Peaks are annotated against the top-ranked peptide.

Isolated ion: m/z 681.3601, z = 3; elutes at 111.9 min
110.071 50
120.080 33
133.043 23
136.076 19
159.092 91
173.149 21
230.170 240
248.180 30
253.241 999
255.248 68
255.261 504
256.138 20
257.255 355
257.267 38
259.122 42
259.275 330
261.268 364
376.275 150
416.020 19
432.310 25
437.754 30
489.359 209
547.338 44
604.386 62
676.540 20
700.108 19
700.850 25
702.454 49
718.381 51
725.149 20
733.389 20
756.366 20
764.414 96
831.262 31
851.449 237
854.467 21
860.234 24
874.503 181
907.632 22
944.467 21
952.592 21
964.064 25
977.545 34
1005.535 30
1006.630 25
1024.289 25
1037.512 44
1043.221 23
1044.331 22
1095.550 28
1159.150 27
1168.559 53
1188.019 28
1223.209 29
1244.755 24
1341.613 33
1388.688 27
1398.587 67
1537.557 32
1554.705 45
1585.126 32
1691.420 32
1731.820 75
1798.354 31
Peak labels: [(376.275, "y1 +K[TMT6plex]"), (489.359, "y2 +I"), (604.386, "y3 +D"), (764.414, "y4 +C[Carbamidomethyl]"), (851.449, "y5 +S"), (1168.559, "y7 +MW"), (702.454, "b2 +[TMT6plex]-K[TMT6plex]D"), (874.503, "b4 +GD"), (437.754, "b4^2"), (1005.535, "b5 +M"), (977.545, "a5"), (133.043, "imm. C(cam)"), (159.092, "imm. W"), (230.170, "tag ion")]
Suggested sequence: [TMT6plex]-K[TMT6plex]DGDMWSC[Carbamidomethyl]DIK[TMT6plex] [75%]
Precursor neutral mass: 2041.058 Da

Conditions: This sample is of Mytilus galloprovincialis origin. Conditions of this sample: run type: fraction series; material: gills; mixed conditions: control, solvent control (acetone) and TDCPP 10 µg/L at 7 and 28 days; extract: high pH reversed-phase peptide fraction; fraction: fraction 5. Proteolytic enzyme: trypsin. MS used: LTQ Orbitrap Elite.